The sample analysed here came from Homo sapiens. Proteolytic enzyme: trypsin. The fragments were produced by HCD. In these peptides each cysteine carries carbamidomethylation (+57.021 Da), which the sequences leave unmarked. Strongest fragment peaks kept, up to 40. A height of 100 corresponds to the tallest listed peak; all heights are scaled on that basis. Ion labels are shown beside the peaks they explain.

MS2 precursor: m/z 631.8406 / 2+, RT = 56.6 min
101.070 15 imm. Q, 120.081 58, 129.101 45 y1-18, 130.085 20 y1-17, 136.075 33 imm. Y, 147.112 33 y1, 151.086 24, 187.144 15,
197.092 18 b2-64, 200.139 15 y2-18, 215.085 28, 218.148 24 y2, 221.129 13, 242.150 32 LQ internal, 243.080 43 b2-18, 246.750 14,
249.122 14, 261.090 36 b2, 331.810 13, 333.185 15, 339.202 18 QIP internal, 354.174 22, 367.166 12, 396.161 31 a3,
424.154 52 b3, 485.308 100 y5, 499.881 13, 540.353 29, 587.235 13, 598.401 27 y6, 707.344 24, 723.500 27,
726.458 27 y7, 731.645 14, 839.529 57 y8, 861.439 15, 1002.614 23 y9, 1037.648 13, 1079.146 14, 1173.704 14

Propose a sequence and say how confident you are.
(ac)-M(ox)AYLQIPGIAK (0.99)